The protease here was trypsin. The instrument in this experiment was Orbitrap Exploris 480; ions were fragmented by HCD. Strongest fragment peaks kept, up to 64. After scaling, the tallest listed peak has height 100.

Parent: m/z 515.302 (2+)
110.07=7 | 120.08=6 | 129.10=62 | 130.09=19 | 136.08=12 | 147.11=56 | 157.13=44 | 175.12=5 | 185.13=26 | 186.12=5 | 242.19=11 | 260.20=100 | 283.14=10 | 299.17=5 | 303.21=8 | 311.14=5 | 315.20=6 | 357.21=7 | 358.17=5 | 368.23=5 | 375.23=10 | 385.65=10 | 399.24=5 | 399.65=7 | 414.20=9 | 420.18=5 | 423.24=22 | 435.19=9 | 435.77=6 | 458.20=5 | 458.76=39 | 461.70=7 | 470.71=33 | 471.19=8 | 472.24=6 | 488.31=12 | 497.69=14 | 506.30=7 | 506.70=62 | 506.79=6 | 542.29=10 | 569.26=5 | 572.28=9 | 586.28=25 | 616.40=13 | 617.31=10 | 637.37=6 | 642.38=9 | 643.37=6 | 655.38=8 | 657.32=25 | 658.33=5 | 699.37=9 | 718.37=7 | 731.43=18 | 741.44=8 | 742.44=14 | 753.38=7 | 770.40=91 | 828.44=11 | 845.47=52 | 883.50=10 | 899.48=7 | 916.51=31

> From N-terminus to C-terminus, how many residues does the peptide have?
9 amino acid residues.

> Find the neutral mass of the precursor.
The neutral mass is 1028.589 Da, from (m/z − 1.00728) × 2.

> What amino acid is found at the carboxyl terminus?
That is lysine (K).

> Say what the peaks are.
{"129.10": "y(1)-H2O", "130.09": "y(1)-NH3", "147.11": "y(1)", "157.13": "a(2)", "185.13": "b(2)", "242.19": "y(2)-H2O", "260.20": "y(2)", "299.17": "b(3)", "357.21": "y(3)-H2O", "358.17": "internal NDK", "375.23": "y(3)", "414.20": "b(4)", "423.24": "y(7)++", "458.76": "y(8)++", "472.24": "internal DKID", "488.31": "y(4)", "506.30": "precursor-H2O++", "506.79": "precursor-NH3++", "542.29": "b(5)", "616.40": "y(5)", "637.37": "b(6)-H2O", "655.38": "b(6)", "731.43": "y(6)", "753.38": "b(7)-NH3", "770.40": "b(7)", "828.44": "y(7)-NH3", "845.47": "y(7)", "899.48": "y(8)-NH3", "916.51": "y(8)"}

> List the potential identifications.
1) LANDKIDIK [near certain]